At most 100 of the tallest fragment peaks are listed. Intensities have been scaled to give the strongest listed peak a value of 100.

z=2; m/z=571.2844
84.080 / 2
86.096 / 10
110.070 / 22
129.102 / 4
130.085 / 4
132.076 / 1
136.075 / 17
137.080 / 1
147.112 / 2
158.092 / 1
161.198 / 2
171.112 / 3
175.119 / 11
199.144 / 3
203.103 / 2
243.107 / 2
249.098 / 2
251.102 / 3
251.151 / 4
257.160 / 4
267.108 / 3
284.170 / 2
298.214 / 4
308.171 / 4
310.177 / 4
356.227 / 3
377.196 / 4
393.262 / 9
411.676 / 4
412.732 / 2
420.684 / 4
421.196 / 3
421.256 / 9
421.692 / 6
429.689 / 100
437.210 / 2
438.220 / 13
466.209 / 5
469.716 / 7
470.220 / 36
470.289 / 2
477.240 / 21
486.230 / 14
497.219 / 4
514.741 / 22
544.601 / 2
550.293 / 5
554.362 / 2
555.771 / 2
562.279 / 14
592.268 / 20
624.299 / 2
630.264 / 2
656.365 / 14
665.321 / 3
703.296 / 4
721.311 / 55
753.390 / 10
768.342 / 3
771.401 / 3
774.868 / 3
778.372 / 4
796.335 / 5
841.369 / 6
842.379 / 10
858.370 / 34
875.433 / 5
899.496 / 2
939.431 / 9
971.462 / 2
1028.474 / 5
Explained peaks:
86.096 imm(L/I)
110.070 imm(H)
158.092 y1-NH3
171.112 b2
175.119 y1
249.098 int. HE-H2O
251.151 int. IH
267.108 int. HE
308.171 int. GIH
393.262 a4
420.684 y7-H2O²⁺
421.256 b4
429.689 y7²⁺
437.210 int. GIHE
477.240 y4
486.230 y8²⁺
514.741 y9²⁺
550.293 b5
562.279 p-H2O²⁺
592.268 y5
665.321 b6
703.296 y6-H2O
721.311 y6
858.370 y7
971.462 y8
1028.474 y9
Proposed peptides:
1) LGIHEDTSNR: 99%
Modifications: none
Chemical formula: C46H76N16O18
Theoretical neutral mass: 1140.5523 Da
Error: +1.7 ppm
Share of listed intensity explained: 62%
Protein: Heat shock protein HSP90 (HSP90, A0A125YVB7)
Species: Toxoplasma gondii

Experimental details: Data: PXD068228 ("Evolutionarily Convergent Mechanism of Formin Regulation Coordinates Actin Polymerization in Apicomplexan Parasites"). Source organism: Toxoplasma gondii ME49. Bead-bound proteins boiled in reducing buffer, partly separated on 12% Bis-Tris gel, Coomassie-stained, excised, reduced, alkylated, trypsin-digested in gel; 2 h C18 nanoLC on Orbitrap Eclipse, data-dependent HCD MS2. Protein digestion was performed with trypsin. The measurements were made on Orbitrap Eclipse.